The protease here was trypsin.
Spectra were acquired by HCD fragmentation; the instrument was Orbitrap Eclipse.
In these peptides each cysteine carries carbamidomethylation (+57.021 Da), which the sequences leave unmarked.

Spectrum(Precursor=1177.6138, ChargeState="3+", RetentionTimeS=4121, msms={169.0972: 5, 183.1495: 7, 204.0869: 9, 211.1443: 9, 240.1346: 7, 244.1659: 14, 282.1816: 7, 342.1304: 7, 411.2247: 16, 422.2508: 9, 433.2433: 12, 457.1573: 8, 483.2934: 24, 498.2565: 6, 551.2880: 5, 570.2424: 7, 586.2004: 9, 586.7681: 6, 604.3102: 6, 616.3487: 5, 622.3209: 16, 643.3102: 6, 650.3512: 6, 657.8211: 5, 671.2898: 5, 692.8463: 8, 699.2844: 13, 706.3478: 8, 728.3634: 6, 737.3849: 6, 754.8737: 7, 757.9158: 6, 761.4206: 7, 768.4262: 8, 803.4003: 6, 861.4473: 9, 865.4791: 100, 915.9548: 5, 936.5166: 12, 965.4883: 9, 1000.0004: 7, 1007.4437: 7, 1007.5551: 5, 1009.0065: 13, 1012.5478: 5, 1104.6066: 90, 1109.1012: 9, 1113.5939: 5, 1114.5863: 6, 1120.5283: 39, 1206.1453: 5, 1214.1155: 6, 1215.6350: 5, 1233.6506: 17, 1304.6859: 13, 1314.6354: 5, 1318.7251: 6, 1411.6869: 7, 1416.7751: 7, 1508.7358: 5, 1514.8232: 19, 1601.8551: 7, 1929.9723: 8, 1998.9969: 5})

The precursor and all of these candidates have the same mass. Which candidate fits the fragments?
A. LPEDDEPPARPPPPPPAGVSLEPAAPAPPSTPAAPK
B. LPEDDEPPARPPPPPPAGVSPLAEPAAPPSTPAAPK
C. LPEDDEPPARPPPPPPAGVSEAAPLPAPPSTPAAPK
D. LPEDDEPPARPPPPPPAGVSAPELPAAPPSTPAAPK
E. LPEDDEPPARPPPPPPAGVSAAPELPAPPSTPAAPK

(B)
In terms of matched b and y ions, the counts are 29 for A, 32 for B, 27 for C, 30 for D and 27 for E.

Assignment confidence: 99%
Explained peaks: y9 865.4791, y12 1104.6066, b10 1120.5283, y5 483.2934, y16 1514.8232, y13 1233.6506, int PLAE 411.2247, y2 244.1659, y14 1304.6859, b20^2 1009.0065, b6 699.2844, y9^2 433.2433, y10 936.5166, y24^2 1109.1012, b19^2 965.4883, int PPAR 422.2508, int PEDDE 586.2004, b2 211.1443, b13^2 706.3478, b19 1929.9723, y8 768.4262, int PEDD 457.1573, y30^2 1416.7751, b14^2 754.8737, y17 1601.8551, b5 570.2424, b20-H2O^2 1000.0004, int PLA 282.1816, int PED 342.1304, a2 183.1495, int PAA 240.1346, b13 1411.6869, y16^2 757.9158, b24^2 1214.1155, b15^2 803.4003, b14 1508.7358, b20-H2O 1998.9969, a6 671.2898, b12 1314.6354, b18^2 915.9548, y13-H2O 1215.6350, y11 1007.5551, y26^2 1206.1453, int PA 169.0972, b12^2 657.8211